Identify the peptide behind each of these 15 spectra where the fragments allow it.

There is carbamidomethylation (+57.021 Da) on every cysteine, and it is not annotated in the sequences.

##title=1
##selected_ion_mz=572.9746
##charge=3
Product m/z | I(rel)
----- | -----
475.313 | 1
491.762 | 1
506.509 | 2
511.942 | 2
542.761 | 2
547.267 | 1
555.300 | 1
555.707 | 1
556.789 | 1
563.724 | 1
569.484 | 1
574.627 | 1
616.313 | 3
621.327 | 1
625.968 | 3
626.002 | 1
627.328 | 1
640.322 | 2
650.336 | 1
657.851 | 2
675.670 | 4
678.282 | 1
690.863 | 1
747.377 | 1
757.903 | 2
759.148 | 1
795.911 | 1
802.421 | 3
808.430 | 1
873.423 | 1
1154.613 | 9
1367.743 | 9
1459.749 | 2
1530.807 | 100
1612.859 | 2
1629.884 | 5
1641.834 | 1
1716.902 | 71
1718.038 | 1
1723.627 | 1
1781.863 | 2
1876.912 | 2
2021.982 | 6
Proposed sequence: unknown

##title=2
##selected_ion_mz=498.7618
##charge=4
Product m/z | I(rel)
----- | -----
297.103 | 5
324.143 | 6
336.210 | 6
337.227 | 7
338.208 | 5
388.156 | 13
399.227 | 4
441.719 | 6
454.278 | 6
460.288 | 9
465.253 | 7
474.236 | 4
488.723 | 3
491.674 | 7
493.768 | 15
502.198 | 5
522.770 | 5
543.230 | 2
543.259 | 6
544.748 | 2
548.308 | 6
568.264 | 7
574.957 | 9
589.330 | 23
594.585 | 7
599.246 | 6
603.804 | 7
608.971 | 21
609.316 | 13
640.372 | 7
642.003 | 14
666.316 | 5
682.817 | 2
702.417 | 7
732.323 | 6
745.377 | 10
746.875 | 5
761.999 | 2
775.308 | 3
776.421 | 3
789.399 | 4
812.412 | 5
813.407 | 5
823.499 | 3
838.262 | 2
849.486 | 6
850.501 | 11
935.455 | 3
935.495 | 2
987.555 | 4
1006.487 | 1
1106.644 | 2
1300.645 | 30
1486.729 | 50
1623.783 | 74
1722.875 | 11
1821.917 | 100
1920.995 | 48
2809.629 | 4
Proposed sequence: AVVVHWGPCHFLEK(hib)AR 85%
Monoisotopic mass: 1991.0200 Da
Protein match: Signal peptide peptidase-like 2A (Sppl2a, Q9JJF9)
Taxon: Mus musculus
Explained peaks: y14 at 1821.917, y12 at 1623.783, y11 at 1486.729, y15 at 1920.995, y10 at 1300.645, y4 at 589.330, y7++ at 493.768, y13 at 1722.875, y13+++ at 574.957, y3 at 460.288, y5 at 702.417, int. HW at 324.143, y6 at 849.486, b9 at 1006.487

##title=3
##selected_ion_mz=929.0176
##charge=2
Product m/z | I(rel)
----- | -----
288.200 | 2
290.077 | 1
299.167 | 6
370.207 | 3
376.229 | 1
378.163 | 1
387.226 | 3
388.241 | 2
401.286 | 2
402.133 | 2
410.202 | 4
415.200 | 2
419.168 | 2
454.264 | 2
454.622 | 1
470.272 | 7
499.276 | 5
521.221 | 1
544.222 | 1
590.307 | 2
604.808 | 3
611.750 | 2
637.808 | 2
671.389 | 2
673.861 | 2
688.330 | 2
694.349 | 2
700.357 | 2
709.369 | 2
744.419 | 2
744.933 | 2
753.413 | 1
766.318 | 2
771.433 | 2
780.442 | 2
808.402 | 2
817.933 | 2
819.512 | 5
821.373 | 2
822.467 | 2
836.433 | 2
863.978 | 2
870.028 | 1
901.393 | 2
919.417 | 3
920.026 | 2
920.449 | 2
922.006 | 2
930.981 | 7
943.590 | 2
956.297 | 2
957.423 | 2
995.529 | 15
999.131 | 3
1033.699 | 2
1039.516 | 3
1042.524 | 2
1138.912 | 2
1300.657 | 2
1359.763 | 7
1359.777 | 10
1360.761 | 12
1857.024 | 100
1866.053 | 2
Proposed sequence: AQVAQPGGDTIFGK(hib)IIR 40%
Explained peaks: precursor at 1857.024, y12 at 1359.763, b3 at 299.167, y6 at 819.512, b4 at 370.207, y14-NH3++ at 771.433, y13++ at 744.419, y12-H2O++ at 671.389, b8 at 709.369, y3 at 401.286, y2 at 288.200, precursor-H2O++ at 920.026

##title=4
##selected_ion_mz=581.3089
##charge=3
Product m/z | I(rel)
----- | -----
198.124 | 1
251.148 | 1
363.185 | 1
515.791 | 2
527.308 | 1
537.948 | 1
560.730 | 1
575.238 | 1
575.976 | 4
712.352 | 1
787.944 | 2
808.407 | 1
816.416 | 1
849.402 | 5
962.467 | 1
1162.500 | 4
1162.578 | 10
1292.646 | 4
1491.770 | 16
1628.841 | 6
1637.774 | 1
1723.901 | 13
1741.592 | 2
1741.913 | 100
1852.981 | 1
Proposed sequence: IHTVK(hib)VEHVSYSEK 35%
Explained peaks: precursor at 1741.913, y12 at 1491.770, y13 at 1628.841, y7 at 849.402, b8++ at 515.791, y3 at 363.185, y6 at 712.352, b2 at 251.148

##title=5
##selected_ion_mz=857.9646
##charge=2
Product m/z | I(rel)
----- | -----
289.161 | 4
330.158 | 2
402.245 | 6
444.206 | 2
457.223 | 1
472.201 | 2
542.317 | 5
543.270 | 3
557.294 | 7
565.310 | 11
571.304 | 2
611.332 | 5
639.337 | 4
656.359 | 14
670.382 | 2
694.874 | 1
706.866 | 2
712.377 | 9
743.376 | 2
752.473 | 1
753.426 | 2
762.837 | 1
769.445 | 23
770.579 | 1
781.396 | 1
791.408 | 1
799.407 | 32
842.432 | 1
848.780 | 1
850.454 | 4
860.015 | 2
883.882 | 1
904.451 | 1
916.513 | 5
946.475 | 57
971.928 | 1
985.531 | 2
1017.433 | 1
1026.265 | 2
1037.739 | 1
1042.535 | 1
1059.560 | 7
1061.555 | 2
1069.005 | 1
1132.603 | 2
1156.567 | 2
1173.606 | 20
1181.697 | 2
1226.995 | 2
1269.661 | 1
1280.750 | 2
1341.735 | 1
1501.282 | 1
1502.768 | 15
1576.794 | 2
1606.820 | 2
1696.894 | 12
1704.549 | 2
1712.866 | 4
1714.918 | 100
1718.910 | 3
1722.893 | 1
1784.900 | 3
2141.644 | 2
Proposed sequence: LVDK(hib)NIFSFYLNR 90%
Monoisotopic mass: 1713.9090 Da
Explained peaks: precursor at 1714.918, y7 at 946.475, y6 at 799.407, b6 at 769.445, y9 at 1173.606, y11 at 1502.768, b5 at 656.359, y4 at 565.310, y5 at 712.377, y8 at 1059.560, int. DK(hib)NI at 557.294, y3 at 402.245, b4 at 542.317, b7 at 916.513, y2 at 289.161, b5-NH3 at 639.337, b8-H2O at 985.531, int. DK(hib)N at 444.206, y9-NH3 at 1156.567, b9-H2O at 1132.603, y11-NH3++ at 743.376, y8-NH3 at 1042.535, y6-H2O at 781.396

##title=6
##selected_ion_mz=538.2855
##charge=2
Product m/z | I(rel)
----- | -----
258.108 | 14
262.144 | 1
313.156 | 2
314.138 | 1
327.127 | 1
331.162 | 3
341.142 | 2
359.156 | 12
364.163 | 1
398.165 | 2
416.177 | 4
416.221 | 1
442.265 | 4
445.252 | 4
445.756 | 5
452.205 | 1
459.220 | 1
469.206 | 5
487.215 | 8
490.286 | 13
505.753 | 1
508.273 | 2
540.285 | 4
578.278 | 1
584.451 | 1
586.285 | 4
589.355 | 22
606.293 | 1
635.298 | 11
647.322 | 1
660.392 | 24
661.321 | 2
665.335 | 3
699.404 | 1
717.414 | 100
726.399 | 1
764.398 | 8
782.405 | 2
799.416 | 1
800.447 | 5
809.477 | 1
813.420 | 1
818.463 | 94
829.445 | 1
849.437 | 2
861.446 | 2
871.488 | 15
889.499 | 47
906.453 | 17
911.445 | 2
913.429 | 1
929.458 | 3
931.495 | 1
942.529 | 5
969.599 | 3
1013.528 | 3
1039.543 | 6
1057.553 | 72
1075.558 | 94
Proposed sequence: DAATGAVK(hib)EK 90%
Monoisotopic mass: 1074.5557 Da
Protein match: Very long-chain specific acyl-CoA dehydrogenase, mitochondrial (Acadvl, P50544)
Taxon: Mus musculus
Explained peaks: y6 at 717.414, y7 at 818.463, precursor at 1075.558, y8 at 889.499, y5 at 660.392, y4 at 589.355, y8-H2O at 871.488, b3 at 258.108, y3 at 490.286, b4 at 359.156, b6 at 487.215, y7-H2O at 800.447, y9-H2O at 942.529, b6-H2O at 469.206, int. GAVK(hib) at 442.265, b7 at 586.285, b5 at 416.177, y8++ at 445.252, b9 at 929.458, a4 at 331.162, b5-H2O at 398.165, b9-H2O at 911.445, b8-H2O at 782.405, b4-H2O at 341.142, a6 at 459.220, y6-H2O at 699.404

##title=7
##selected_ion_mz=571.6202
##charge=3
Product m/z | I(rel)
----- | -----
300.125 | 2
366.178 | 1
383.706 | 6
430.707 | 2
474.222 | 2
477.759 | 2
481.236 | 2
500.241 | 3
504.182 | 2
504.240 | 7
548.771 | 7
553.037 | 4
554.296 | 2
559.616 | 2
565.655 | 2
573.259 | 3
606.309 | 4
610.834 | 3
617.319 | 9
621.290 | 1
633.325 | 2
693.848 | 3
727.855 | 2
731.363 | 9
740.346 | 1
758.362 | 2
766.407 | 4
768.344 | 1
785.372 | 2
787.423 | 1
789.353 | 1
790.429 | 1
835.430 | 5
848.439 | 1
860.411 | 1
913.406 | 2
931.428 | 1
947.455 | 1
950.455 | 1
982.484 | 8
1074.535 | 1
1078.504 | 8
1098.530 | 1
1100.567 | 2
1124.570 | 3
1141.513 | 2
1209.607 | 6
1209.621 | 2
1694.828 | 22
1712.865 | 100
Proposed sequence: TLHEAK(hib)SENLGQGDK 40%
Explained peaks: y6 at 617.319, y7 at 731.363, b8 at 982.484, b9-H2O at 1078.504, y5 at 504.240, b9++ at 548.771, b10 at 1209.607, b6++ at 383.706, b7-H2O at 835.430, b6 at 766.407, y13+++ at 500.241, y9++ at 474.222, b4 at 481.236, y8++ at 430.707, y8 at 860.411, y9 at 947.455

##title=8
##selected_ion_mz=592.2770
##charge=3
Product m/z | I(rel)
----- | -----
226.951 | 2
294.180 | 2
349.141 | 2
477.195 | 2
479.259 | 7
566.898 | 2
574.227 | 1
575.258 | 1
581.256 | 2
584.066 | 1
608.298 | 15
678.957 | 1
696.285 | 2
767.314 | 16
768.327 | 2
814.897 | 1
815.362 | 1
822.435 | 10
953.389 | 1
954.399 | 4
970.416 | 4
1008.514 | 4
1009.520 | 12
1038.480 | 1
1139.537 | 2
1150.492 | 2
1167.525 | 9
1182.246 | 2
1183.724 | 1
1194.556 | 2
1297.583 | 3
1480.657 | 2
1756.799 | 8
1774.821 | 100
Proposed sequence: MNHPTDAWK(hib)EGQFK 90%
Monoisotopic mass: 1773.8145 Da
Explained peaks: precursor at 1774.821, b7 at 767.314, y5 at 608.298, y6 at 822.435, b9 at 1167.525, y4 at 479.259, y7 at 1008.514, b9-NH3 at 1150.492, b5 at 581.256, b8++ at 477.195, y2 at 294.180, b6 at 696.285, b9-H2O++ at 575.258, b8 at 953.389

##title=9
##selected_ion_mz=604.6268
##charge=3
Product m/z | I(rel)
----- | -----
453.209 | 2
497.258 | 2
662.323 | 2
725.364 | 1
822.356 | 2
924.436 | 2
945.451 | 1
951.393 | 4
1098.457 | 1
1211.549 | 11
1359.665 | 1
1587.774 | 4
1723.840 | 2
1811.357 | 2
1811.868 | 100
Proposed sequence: SHEVK(hib)AEGYEVAHGGR 35%
Explained peaks: precursor at 1811.868, y14 at 1587.774, y5 at 497.258, b8 at 924.436, b4 at 453.209, y12 at 1359.665, y9 at 945.451, y7 at 725.364

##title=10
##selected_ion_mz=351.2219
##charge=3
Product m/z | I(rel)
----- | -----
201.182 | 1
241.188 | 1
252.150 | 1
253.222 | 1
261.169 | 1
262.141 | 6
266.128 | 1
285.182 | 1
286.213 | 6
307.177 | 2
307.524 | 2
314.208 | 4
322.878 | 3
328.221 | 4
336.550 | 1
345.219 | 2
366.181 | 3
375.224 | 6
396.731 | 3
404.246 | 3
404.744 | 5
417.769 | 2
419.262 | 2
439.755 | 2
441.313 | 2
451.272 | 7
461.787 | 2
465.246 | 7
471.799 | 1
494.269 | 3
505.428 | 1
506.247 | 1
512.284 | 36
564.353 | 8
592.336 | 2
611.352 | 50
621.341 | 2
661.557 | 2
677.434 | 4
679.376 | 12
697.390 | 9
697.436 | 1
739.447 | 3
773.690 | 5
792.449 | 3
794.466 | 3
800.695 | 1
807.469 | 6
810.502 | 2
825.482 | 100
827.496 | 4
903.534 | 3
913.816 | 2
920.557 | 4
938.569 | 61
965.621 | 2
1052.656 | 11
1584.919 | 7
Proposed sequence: LIK(hib)VHLDK 85%
Monoisotopic mass: 1050.6437 Da
Protein match: Small ribosomal subunit protein eS7 (Rps7, P62082)
Taxon: Mus musculus
Explained peaks: y6 at 825.482, y7 at 938.569, y5 at 611.352, y4 at 512.284, int. IK(hib)VH at 564.353, int. VHLD at 465.246, y6-H2O at 807.469, int. K(hib)V-CO at 286.213, y3 at 375.224, y2 at 262.141, int. K(hib)V at 314.208, y7-H2O at 920.557, int. IK(hib) at 328.221, b5 at 677.434, y4-H2O at 494.269, y6-H2O++ at 404.246, int. HLD at 366.181, precursor-H2O+++ at 345.219, b3 at 441.313

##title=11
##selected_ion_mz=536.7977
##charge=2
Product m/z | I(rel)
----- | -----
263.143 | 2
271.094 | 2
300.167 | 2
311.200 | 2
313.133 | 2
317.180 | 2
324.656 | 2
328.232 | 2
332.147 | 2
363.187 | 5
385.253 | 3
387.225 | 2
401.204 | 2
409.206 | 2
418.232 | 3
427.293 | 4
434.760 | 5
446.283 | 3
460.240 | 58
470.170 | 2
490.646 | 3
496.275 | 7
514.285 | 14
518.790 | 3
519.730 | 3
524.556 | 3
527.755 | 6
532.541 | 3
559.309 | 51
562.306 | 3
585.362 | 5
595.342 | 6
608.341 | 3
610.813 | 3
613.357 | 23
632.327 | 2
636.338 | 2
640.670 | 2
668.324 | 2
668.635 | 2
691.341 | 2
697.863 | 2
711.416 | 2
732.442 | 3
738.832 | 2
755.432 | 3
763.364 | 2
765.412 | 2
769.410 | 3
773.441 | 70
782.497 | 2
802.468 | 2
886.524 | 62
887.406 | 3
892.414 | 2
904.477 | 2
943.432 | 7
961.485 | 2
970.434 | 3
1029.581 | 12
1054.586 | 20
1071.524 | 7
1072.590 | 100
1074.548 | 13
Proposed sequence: GELK(hib)VPTDK 90%
Monoisotopic mass: 1071.5812 Da
Protein match: Fumarate hydratase, mitochondrial (Fh, P97807)
Taxon: Mus musculus
Explained peaks: precursor at 1072.590, y6 at 773.441, y7 at 886.524, y4 at 460.240, y5 at 559.309, b5 at 613.357, b4 at 514.285, b4-H2O at 496.275, b5-H2O at 595.342, a5 at 585.362, y3 at 363.187, y7-H2O++ at 434.760, int. LK(hib)V at 427.293, y6-H2O at 755.432, y6++ at 387.225

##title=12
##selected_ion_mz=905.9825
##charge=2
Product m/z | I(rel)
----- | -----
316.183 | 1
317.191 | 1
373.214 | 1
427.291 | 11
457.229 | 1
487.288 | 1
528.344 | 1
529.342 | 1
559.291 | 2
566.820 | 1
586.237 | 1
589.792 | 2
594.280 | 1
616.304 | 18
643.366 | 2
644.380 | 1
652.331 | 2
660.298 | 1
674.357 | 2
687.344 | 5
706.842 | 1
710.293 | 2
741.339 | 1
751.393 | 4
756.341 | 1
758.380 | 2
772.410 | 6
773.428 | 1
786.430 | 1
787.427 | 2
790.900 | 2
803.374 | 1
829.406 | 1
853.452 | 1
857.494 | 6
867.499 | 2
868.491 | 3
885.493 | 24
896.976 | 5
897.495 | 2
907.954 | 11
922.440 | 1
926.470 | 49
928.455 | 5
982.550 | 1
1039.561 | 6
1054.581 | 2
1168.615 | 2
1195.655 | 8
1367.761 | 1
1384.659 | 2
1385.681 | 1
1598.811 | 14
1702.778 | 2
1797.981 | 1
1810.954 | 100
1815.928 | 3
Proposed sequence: VIK(hib)TDELPAAAPADSAR 90%
Monoisotopic mass: 1809.9472 Da
Protein match: Clustered mitochondria protein homolog (Cluh, A0A0R4J140)
Taxon: Mus musculus
Explained peaks: precursor at 1810.954, y10 at 926.470, b7 at 885.493, y6 at 616.304, y15 at 1598.811, b3 at 427.291, b11 at 1195.655, a7 at 857.494, y11 at 1039.561, b6 at 772.410, precursor-H2O++ at 896.976, y7 at 687.344, b7-H2O at 867.499, y8 at 758.380, y14 at 1384.659, y15-H2O++ at 790.900, y12 at 1168.615, b5 at 643.366, b8 at 982.550, y9 at 829.406, b4 at 528.344

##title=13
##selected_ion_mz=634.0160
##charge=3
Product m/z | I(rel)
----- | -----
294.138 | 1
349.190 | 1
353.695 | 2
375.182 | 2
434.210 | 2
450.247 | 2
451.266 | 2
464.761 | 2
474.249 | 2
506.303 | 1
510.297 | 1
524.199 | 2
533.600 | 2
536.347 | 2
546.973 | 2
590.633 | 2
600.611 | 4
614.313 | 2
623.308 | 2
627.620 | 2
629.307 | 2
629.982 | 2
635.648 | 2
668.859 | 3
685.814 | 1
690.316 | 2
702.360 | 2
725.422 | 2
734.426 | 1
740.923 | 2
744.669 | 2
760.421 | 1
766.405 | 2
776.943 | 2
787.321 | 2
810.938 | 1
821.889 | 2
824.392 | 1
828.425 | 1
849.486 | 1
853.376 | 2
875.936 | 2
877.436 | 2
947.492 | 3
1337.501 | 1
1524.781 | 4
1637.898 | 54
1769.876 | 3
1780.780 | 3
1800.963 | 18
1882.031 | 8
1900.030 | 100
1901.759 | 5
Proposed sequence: VYSTLK(hib)DKDVELYLK 15%; or VYSTLKDK(hib)DVELYLK 10%
The site of the modification is ambiguous.
Explained peaks, taking the likeliest candidate: precursor at 1900.030, y13 at 1637.898, y14 at 1800.963, y10++ at 668.859, y11++ at 725.422, y4 at 536.347, y13-NH3++ at 810.938, b6-H2O at 760.421

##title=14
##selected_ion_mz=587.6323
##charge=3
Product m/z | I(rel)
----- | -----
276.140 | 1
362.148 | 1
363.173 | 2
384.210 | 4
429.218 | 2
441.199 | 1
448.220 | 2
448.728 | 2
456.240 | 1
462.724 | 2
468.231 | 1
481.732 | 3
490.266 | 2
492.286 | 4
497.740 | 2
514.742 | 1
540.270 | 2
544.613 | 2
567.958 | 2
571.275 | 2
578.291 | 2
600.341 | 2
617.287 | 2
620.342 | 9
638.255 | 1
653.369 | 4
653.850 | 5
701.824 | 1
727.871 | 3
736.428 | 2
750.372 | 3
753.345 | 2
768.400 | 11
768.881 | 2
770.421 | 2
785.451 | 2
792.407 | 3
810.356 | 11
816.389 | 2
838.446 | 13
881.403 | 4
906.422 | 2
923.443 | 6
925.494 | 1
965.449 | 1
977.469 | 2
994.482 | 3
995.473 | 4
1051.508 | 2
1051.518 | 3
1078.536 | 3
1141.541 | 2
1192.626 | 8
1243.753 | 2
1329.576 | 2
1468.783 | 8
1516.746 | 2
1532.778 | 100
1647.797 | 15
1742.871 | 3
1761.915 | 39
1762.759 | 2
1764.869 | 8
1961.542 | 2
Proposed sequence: LNHQMEGLAFQMK(hib)K 55%; or LNHQMEGLAFQMKK(hib) 35%
The site of the modification is ambiguous.
Protein match: Apolipoprotein A-IV (Apoa4, P06728)
Taxon: Mus musculus
Explained peaks, taking the likeliest candidate: y13 at 1647.797, y6 at 838.446, b7 at 810.356, y4 at 620.342, b8 at 923.443, y5++ at 384.210, y3 at 492.286, b9 at 994.482, b9++ at 497.740, y12-NH3 at 1516.746, b6 at 753.345, b10++ at 571.275, b10 at 1141.541, b8-NH3 at 906.422

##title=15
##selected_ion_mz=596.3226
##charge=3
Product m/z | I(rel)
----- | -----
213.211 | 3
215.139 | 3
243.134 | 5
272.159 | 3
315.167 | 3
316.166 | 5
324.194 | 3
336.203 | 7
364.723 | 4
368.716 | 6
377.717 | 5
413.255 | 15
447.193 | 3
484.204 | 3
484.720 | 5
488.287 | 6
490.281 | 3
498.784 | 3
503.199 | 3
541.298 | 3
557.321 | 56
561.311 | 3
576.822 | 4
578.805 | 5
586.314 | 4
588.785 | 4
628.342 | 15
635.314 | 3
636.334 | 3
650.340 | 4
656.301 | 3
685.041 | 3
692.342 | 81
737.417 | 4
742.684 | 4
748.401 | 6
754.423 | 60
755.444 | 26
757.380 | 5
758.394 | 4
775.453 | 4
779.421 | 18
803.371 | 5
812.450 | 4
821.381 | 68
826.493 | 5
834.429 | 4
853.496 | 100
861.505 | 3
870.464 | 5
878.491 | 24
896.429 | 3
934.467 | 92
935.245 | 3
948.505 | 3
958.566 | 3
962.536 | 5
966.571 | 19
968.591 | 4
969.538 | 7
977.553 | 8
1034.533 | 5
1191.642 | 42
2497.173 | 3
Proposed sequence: HVVFGK(hib)VLEGM(ox)DVVR 90%
Monoisotopic mass: 1785.9447 Da
Protein match: Peptidyl-prolyl cis-trans isomerase B (Ppib, P24369)
Taxon: Mus musculus
Explained peaks: b7 at 853.496, y8 at 934.467, y6 at 692.342, y7 at 821.381, b6 at 754.423, b8 at 966.571, y6-CH4SO at 628.342, y9-CH4SO at 969.538, b3 at 336.203, y4 at 488.287, b6-H2O++ at 368.716, b6++ at 377.717, y7-H2O at 803.371, b13++ at 757.380, y8-CH4SO at 870.464, int. LE at 243.134, b10++ at 576.822, b11++ at 650.340, int. GK(hib) at 272.159, int. LEGM(ox) at 447.193, y5 at 635.314, int. LE-CO at 215.139

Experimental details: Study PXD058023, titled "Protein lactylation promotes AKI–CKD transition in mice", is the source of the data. Sampled organism(s): Mus musculus. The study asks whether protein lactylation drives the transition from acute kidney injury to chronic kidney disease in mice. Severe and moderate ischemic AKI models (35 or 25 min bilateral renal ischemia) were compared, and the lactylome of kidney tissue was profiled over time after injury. Proteolysis was carried out with trypsin. Measurements were performed with timsTOF Pro as the instrument. The software merged each recognised isotope cluster into one peak at charge 1.